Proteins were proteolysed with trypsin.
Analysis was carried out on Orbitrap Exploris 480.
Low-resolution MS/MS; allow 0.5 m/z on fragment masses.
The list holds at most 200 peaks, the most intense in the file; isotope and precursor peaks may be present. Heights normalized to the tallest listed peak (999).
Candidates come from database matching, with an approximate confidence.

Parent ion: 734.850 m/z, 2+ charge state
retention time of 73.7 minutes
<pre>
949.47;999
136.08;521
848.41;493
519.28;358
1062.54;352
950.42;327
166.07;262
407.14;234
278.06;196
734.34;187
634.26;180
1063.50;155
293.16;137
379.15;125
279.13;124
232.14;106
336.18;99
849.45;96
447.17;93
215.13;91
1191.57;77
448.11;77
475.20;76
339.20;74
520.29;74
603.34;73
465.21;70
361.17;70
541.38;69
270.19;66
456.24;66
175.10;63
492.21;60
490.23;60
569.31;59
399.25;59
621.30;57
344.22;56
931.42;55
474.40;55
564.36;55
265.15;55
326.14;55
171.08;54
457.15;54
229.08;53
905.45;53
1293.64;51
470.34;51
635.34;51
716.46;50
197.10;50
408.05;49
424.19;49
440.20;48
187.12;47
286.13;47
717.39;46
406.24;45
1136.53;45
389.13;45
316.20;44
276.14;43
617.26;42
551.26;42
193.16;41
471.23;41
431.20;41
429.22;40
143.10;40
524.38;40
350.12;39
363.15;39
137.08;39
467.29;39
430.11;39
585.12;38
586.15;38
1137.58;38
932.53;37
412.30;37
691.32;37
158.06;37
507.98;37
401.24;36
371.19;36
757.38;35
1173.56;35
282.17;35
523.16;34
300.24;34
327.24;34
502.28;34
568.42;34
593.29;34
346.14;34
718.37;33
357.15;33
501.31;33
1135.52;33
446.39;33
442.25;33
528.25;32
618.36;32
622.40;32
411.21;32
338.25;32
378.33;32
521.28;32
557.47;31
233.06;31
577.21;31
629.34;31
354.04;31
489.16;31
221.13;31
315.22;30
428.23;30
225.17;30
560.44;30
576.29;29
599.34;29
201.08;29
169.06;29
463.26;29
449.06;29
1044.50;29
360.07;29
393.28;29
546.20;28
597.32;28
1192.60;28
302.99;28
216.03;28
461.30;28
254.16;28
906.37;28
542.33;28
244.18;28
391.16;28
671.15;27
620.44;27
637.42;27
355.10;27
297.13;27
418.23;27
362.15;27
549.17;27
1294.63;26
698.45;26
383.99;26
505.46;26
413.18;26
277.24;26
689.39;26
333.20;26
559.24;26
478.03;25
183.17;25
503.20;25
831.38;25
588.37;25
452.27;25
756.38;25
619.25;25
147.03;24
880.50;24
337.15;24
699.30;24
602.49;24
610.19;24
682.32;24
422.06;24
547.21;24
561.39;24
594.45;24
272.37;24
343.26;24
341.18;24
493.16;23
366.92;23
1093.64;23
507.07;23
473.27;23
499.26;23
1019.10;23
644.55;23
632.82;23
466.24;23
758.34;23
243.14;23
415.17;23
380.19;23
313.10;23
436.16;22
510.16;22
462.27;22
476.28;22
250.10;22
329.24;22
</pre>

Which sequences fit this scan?
GGYEITITDASEGR (0.99)

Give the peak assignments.
136.08 = imm. Y; 175.10 = y1; 215.13 = y2-NH3; 232.14 = y2; 250.10 = a3; 278.06 = b3; 361.17 = y3; 379.15 = a4; 389.13 = b4-H2O; 407.14 = b4; 408.05 = b4 M+1; 492.21 = a5; 519.28 = y5; 593.29 = a6; 621.30 = b6; 634.26 = y6; 635.34 = y6 M+1; 848.41 = y8; 849.45 = y8 M+1; 931.42 = y9-H2O; 932.53 = y9-H2O M+1; 949.47 = y9; 1044.50 = y10-H2O; 1062.54 = y10; 1063.50 = y10 M+1; 1173.56 = y11-H2O; 1191.57 = y11; 1192.60 = y11 M+1

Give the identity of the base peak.
m/z 949.47 corresponds to y9, i.e. the last 9 residues (TITDASEGR), charge 1+.

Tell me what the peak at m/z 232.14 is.
m/z 232.14 = y2; the last 2 residues (GR), charge 1+.

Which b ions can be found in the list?
b3, b4 and b6.